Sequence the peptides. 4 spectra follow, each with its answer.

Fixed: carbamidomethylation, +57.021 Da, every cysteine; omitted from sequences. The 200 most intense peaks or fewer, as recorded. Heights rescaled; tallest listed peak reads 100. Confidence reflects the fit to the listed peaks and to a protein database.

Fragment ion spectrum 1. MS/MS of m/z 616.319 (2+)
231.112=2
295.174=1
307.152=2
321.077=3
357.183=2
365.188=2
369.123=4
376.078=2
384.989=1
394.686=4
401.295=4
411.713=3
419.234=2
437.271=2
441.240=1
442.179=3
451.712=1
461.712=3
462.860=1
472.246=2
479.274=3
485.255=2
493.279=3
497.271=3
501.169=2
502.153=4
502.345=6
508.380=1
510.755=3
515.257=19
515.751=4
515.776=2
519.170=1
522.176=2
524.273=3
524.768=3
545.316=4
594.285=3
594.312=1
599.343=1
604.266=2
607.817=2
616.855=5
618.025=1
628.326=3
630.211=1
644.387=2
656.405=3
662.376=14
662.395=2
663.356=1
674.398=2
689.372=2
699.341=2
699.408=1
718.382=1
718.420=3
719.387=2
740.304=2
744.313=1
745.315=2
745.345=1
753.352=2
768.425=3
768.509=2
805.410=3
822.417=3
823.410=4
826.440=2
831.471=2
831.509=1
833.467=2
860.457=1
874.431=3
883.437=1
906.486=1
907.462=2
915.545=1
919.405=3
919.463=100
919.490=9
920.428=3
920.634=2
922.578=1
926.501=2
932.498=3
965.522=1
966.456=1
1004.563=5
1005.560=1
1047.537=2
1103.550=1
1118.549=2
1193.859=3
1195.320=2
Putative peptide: LAQPCCTLIR
Confidence in the match: 0.99
Assigned peaks: 295.17 = b3-H2O, 321.08 = CC internal, 401.30 = y3, 411.71 = y6++, 502.35 = y4, 515.26 = y8-H2O++, 515.75 = y8-NH3++, 524.27 = y8++, 607.82 = p-NH3++, 662.38 = y5, 745.35 = PCCTLI internal, 822.42 = y6, 919.46 = y7, 1047.54 = y8, 1118.55 = y9

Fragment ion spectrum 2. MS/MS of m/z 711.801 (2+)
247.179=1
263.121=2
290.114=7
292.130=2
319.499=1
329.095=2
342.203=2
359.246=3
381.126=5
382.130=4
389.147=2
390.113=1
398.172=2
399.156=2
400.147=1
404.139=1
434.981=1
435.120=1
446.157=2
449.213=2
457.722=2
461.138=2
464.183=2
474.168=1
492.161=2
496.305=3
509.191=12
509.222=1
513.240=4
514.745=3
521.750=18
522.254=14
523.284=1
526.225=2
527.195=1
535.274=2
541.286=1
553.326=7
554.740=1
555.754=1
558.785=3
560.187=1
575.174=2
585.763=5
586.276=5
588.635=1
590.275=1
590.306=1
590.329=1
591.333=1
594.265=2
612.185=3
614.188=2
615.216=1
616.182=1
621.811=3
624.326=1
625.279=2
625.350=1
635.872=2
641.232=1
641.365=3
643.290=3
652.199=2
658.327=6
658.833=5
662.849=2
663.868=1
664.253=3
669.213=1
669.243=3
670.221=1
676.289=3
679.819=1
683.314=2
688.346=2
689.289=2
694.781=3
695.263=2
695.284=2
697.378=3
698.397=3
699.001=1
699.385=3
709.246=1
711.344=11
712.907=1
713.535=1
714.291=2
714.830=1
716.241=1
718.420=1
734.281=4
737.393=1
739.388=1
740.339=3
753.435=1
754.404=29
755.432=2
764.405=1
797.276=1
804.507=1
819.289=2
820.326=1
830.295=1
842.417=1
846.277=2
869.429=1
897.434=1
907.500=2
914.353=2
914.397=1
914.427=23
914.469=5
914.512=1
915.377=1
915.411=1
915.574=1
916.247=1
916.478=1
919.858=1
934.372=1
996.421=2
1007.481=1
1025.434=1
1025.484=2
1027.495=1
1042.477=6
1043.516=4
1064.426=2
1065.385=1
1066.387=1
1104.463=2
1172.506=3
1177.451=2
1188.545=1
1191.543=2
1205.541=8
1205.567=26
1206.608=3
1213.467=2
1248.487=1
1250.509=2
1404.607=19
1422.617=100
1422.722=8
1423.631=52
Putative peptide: GCYQCGGSGHLAR
Confidence in the match: 0.99
Assigned peaks: 359.25 = y3, 381.13 = b3, 449.21 = y9-NH3++, 457.72 = y9++, 492.16 = b4-NH3, 496.31 = y4, 509.19 = b4, 513.24 = y10-NH3++, 521.75 = y10++, 522.25 = y10++ isotope, 553.33 = y5, 594.27 = y11-H2O++, 652.20 = b5-NH3, 669.21 = b5, 670.22 = b5 isotope, 697.38 = y7, 754.40 = y8, 914.43 = y9, 1025.48 = y10-NH3, 1042.48 = y10, 1177.45 = b11, 1188.55 = y11-NH3, 1205.54 = y11, 1248.49 = b12, 1422.62 = p, 1423.63 = p isotope

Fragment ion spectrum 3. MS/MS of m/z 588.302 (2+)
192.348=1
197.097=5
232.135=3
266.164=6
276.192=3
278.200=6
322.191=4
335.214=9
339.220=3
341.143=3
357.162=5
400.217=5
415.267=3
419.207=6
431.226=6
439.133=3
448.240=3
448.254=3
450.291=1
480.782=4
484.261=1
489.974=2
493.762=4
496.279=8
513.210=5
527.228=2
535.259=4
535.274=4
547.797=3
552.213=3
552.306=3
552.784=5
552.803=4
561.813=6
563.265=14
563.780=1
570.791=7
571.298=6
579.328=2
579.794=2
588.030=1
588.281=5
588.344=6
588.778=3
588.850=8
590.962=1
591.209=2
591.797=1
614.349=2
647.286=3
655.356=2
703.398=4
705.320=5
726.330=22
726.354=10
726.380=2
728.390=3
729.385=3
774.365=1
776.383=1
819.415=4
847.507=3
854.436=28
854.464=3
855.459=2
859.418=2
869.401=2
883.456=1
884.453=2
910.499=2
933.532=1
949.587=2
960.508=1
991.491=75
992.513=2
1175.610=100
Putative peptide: ALHKYDCLR
Confidence in the match: 0.99
Assigned peaks: 322.19 = b3, 419.21 = y6-NH3++, 439.13 = YDC internal, 448.24 = y3, 450.29 = b4, 552.78 = y8++, 563.27 = y4, 579.79 = p-NH3++, 726.33 = y5, 728.39 = b6, 854.44 = y6, 991.49 = y7, 1175.61 = p

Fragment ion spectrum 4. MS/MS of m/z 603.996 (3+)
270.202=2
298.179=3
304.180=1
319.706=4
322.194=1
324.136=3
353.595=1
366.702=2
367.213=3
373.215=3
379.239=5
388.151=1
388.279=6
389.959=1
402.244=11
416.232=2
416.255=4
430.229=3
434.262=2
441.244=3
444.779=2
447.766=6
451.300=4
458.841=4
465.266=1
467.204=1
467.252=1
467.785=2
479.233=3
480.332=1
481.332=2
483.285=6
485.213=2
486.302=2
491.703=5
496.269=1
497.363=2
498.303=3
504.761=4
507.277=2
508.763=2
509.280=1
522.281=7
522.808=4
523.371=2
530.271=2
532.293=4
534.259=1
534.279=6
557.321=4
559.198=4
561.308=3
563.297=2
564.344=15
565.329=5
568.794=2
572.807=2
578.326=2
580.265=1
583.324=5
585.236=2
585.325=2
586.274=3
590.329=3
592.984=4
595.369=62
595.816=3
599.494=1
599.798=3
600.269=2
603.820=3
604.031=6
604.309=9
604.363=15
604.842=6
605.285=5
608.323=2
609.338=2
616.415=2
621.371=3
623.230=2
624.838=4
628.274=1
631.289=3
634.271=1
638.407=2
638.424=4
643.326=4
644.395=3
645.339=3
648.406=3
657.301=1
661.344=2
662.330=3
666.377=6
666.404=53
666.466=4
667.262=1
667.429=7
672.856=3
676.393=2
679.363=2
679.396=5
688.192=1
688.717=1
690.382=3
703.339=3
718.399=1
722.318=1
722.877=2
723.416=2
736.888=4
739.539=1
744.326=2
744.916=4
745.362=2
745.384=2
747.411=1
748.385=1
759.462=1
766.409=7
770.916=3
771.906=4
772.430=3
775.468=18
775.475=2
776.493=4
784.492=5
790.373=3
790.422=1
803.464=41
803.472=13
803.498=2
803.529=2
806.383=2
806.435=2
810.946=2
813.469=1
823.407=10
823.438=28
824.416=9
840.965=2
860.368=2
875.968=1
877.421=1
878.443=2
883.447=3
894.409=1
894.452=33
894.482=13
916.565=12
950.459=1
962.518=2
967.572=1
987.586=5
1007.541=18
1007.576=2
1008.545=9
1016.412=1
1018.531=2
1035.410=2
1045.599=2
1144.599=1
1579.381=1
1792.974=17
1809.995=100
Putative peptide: LRPLDAHLAGSDNKFR
Confidence in the match: 0.90
Assigned peaks: 298.18 = b5++, 304.18 = y2-H2O, 322.19 = y2, 324.14 = DAH internal, 480.33 = b4, 522.81 = b10++, 557.32 = b11-H2O++, 572.81 = y10++, 578.33 = b5-NH3, 595.37 = b5, 608.32 = y11++, 638.41 = a6, 661.34 = y5-H2O, 662.33 = y5-NH3, 666.40 = b6, 679.36 = y5, 744.92 = b14++, 748.39 = y6-H2O, 770.92 = y14++, 775.47 = a7, 803.46 = b7, 806.38 = y7-NH3, 823.41 = y7, 824.42 = y7 isotope, 877.42 = y8-NH3, 894.45 = y8, 987.59 = b9, 1007.54 = y9, 1008.55 = y9 isotope, 1144.60 = y10, 1810.00 = p

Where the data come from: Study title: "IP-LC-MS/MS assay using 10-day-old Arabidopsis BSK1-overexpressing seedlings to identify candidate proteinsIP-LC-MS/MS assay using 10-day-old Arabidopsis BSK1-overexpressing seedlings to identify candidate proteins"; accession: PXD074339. The sample derives from Arabidopsis thaliana. The sample: material: seedlings; time: 10 days; extract: anti-GFP immunoprecipitation. The protein sample was treated with trypsin for digestion. The peptide ions were fragmented by CID; the mass spectrometer was timsTOF Pro.